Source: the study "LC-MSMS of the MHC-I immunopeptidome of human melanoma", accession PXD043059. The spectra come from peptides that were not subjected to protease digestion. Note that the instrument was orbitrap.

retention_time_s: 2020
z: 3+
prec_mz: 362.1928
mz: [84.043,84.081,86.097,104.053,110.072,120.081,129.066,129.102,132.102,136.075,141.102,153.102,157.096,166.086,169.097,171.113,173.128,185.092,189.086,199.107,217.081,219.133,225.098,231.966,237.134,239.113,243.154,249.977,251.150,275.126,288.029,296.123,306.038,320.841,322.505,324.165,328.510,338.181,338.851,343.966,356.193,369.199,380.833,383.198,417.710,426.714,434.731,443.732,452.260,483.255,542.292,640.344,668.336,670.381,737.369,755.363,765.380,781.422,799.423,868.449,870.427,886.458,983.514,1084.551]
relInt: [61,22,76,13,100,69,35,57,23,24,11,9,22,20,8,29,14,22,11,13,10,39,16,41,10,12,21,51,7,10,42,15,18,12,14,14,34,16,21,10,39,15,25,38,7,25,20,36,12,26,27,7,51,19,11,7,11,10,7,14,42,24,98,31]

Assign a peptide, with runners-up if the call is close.
TPSEKSVHSL (99%)

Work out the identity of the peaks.
132.102	y1
219.133	y2
356.193	y3
542.292	y5
670.381	y6
799.423	y7
886.458	y8
443.732	y8(2+)
983.514	y9
328.510	y9(3+)
199.107	b2
338.181	y3-H2O
781.422	y7-H2O
868.449	y8-H2O
434.731	y8-H2O(2+)
483.255	y9-H2O(2+)
171.113	a2
324.165	int(SVH)
452.260	int(KSVH)
84.043	imm(E-H2O)
84.081	imm(K-NH3)
86.097	imm(L/I)
110.072	imm(H)